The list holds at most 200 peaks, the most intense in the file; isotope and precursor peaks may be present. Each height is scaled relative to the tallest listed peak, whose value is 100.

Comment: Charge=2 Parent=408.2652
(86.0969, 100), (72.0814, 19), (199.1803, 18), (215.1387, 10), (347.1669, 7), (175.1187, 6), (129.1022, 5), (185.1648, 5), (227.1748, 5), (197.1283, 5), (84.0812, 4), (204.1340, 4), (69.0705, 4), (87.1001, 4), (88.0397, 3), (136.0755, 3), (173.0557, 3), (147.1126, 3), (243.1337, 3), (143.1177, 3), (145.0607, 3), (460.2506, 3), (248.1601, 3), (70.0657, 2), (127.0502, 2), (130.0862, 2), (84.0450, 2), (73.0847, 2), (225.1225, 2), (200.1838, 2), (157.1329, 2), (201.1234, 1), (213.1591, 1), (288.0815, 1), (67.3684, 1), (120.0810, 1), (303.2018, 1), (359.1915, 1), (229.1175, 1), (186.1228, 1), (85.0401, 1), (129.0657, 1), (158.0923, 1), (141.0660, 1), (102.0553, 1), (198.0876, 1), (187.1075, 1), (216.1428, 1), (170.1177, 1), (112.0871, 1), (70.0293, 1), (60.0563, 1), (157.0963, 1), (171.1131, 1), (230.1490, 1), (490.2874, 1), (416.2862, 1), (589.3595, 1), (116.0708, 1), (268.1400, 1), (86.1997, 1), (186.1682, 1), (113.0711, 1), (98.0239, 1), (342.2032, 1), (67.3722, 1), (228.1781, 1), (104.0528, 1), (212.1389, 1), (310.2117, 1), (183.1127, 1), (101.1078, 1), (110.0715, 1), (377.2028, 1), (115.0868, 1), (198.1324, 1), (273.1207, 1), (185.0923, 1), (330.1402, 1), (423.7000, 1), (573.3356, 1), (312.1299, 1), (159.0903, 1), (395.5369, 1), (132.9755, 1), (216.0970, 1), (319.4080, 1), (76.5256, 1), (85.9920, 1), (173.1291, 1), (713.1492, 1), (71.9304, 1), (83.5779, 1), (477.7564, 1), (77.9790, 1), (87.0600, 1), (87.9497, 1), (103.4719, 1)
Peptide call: ILVIETK
P(correct): 80%
Observed mass: 814.516 Da
Assignments: imm. V = 72.0814; imm. V isotope = 73.0847; imm. E-H2O = 84.0450; imm. K-NH3 = 84.0812; imm. L/I = 86.0969; imm. L/I isotope = 87.1001; imm. K = 101.1078; imm. E = 102.0553; y(1)-H2O = 129.1022; y(1)-NH3 = 130.0862; y(1) = 147.1126; int LV-CO = 185.1648; int LV-CO isotope = 186.1682; a(2) = 199.1803; a(2) isotope = 200.1838; int LV = 213.1591; int IE-CO = 215.1387; int IE-CO isotope = 216.1428; int IE-H2O = 225.1225; b(2) = 227.1748; b(2) isotope = 228.1781; y(2)-H2O = 230.1490; int IE = 243.1337; y(2) = 248.1601; int VIE = 342.2032; y(3)-H2O = 359.1915; y(3) = 377.2028; y(4) = 490.2874; y(5) = 589.3595

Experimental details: Sample source (organism): Priestia megaterium NBRC 15308 = ATCC 14581. The sample: strain: NBRC 15308 (ATCC 14581). Proteins were cut into peptides with trypsin. Instrument: Q Exactive.